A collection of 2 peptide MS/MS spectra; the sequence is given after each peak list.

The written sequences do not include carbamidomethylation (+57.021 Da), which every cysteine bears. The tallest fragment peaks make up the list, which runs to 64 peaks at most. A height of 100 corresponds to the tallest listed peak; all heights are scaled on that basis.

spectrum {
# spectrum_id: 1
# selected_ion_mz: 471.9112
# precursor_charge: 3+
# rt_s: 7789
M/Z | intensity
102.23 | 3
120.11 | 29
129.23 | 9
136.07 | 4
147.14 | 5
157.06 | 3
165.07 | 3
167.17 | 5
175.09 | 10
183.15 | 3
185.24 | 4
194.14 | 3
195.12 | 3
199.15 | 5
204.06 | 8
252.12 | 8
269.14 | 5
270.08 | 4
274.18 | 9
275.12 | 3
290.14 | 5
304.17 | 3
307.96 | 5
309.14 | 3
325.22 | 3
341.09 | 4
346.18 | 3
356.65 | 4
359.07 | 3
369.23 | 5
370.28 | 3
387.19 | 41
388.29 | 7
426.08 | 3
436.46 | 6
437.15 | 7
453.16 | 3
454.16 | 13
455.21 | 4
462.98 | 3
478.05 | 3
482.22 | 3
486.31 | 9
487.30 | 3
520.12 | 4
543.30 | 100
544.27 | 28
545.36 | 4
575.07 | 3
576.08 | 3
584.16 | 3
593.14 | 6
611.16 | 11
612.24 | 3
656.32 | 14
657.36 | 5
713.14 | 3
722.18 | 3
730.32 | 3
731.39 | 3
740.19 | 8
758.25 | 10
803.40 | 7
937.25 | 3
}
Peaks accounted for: 543.30: y5; 387.19: y3; 120.11: F immonium; 544.27: y5 isotope; 656.32: y6; 454.16: a4; 611.16: b5; 758.25: b6; 175.09: y1; 274.18: y2; 486.31: y4; 740.19: b6-H2O; 388.29: y3 isotope; 803.40: y7; 593.14: b5-H2O; 657.36: y6 isotope; 147.14: a2; 369.23: y3-H2O; 482.22: b4; 487.30: y4 isotope; 612.24: b5 isotope
Candidates, best first:
1. SSFCEFIGVLVR: 99%
Molecular formula: C64H100N16O18S | Monoisotopic mass: 1412.7122 Da | Mass error: -0.3 ppm | Order not shown by the fragments: S1-C4

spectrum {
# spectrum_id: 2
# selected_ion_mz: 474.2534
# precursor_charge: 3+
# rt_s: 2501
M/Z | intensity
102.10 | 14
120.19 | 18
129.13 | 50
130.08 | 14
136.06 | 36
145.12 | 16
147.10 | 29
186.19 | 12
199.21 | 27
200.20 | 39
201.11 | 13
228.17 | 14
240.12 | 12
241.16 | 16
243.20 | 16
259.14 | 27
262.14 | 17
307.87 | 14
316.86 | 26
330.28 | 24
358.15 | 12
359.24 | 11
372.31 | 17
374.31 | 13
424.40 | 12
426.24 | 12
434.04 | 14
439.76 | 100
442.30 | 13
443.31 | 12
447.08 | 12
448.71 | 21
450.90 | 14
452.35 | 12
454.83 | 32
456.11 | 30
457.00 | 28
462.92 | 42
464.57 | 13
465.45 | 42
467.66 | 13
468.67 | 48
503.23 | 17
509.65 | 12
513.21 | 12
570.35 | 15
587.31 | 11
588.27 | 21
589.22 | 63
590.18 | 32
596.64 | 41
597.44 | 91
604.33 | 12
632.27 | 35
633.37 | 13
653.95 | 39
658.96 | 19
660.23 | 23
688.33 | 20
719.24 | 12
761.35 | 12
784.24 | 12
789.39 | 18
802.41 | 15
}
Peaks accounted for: 597.44: y9^2; 129.13: y1-H2O; 200.20: a2; 653.95: y10^2; 632.27: y5; 454.83: y7^2; 147.10: y1; 316.86: y5^2; 660.23: b5; 588.27: b9^2 or y9-H2O^2; 120.19: F immonium; 789.39: b6; 503.23: y4; 228.17: b2 or y2-H2O; 374.31: y3; 633.37: y5 isotope; 513.21: b4; 761.35: y6
Candidates, best first:
1. NIREFEEEKVK: 98%
Molecular formula: C62H101N17O21 | Monoisotopic mass: 1419.7358 Da | Mass error: +1.8 ppm | Order not shown by the fragments: R3-E4, K9-V10

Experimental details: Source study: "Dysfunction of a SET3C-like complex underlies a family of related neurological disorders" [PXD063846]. The sample under study is from Mus musculus. Experimental condition: material: cells; treatment: bait: wild-type EGFP-ANKRD11. Digestion of the proteins employed trypsin. The experiment used HCD for fragmentation. The fragment scans are low resolution (about ±0.5 m/z).